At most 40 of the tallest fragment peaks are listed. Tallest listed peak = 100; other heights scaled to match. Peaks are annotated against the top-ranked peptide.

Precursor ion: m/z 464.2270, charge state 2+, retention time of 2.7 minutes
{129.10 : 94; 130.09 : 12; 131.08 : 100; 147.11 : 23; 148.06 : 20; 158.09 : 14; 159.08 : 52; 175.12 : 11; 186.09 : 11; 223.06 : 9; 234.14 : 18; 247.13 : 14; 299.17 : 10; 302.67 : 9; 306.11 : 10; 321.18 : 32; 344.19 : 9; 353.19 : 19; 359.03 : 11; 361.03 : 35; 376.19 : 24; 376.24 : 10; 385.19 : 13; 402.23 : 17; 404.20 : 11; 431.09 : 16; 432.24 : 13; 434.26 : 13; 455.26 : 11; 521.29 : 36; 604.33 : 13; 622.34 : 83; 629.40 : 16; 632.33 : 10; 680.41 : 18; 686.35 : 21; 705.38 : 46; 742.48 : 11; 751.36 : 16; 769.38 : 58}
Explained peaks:
147.11  y1 +K
234.14  y2 +S
321.18  y3 +S
434.26  y4 +L
521.29  y5 +S
622.34  y6 +T
769.38  y7 +M[Oxidation]
385.19  y7++
159.08  b2 +SA
306.11  b3 +M[Oxidation]
129.10  y1-H2O
130.09  y1-NH3
604.33  y6-H2O
302.67  y6-H2O++
705.38  y7-CH4SO
751.36  y7-H2O
353.19  y7-CH4SO++
376.19  y7-H2O++
131.08  a2
Peptide call: SAM[Oxidation]TSLSSK
Certainty: almost certain, 99%
Competing matches: n/a
Error: +1.7 ppm; Explained intensity: 69%; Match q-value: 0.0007; Residues the ladder does not order: S1-A2
Apparently also in the isolation window: NAIVKPASK, charge 2, m/z 464.29; its peaks: b2 186.09, b3 299.17, y4 402.23, y6 629.40, y7 742.48

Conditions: In terms of species, the sample is from Stylophora pistillata. The sample: material: whole body tissue; treatment: seawater pCO2 ~480 ppm (control); time: 62 days; medium: seawater at 28 C; method: Q Exactive HF, label-free. The peptides come from proteins digested with trypsin. Fragmentation used: HCD.